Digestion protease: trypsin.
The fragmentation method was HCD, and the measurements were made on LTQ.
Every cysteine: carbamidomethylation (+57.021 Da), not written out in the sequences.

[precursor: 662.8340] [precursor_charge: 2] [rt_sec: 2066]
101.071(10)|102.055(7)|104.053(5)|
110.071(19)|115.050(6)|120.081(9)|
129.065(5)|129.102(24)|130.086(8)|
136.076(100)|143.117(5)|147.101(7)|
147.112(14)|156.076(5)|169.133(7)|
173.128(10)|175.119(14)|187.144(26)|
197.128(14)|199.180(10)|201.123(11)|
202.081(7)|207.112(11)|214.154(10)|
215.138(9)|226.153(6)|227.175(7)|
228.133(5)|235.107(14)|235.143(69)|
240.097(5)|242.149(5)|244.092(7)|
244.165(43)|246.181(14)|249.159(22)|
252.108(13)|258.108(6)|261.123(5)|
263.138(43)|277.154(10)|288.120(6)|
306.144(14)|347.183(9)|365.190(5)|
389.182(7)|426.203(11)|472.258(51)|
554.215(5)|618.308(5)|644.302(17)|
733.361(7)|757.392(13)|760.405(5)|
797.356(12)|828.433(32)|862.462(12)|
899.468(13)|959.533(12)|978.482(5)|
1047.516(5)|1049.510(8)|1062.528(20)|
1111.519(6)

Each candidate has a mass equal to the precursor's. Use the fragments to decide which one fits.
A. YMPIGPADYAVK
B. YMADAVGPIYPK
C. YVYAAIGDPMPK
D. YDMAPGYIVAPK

Pick C, YVYAAIGDPMPK.

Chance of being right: 99%
Annotated peaks: imm M 104.05, y1-H2O+ 129.10, y1-NH3+ 130.09, imm Y 136.08, y1+ 147.11, internal-YA-CO 207.11, y2-H2O+ 226.15, internal-YA 235.11, a2+ 235.14, internal-AIG 242.15, y2+ 244.17, b2+ 263.14, internal-YAA 306.14, b3+ 426.20, y4+ 472.26, y6+ 644.30, y7+ 757.39, y8+ 828.43, y9+ 899.47, y10+ 1062.53